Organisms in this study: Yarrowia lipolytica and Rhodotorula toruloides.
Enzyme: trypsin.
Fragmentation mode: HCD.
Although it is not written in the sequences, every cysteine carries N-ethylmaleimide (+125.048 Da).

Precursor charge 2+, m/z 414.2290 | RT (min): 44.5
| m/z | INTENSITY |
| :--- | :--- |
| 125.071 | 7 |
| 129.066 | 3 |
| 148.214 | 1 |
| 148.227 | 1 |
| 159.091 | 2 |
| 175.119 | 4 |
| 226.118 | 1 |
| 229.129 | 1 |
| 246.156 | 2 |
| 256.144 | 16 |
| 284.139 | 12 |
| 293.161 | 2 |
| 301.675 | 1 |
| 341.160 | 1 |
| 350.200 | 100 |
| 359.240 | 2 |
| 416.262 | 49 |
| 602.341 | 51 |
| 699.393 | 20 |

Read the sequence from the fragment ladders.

Converting the precursor at m/z 414.2290 (2+) to neutral mass gives 826.443 Da.

Take water plus a proton (19.018) as the start and read the y series from the C-terminus:
y1 175.119: +156.101 = R
y2 246.156: +71.037 = A
y3 359.240: +113.084 = L/I
y4 416.262: +57.022 = G
y5 602.341: +186.079 = W
y6 699.393: +97.052 = P
Whole peptide (MH+) minus the last y ion: 128.06 = possibly Q, or A + G (order not shown)

b series | from N-terminus | start H+ (1.007):
b 129.066: +128.059 = possibly Q, or A + G (order not shown)
b 226.118: +97.052 = P

Partial sequence: <gap 128.059>PWGLAR. Mass does not tell L from I, so L stands for either.

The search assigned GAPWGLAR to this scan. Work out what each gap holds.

128.059: GA, 128.059 by calculation
Total: 826.445 Da calculated, 826.443 Da from the precursor.

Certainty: 0.99
Ions assigned: 175.119 (y1) | 246.156 (y2) | 359.240 (y3) | 416.262 (y4) | 602.341 (y5) | 301.675 (y5(2+)) | 699.393 (y6) | 350.200 (y6(2+)) | 129.066 (b2) | 226.118 (b3) | 229.129 (y2-NH3) | 293.161 (y5-NH3(2+)) | 256.144 (int PW-CO) | 284.139 (int PW) | 341.160 (int PWG) | 159.091 (W immonium)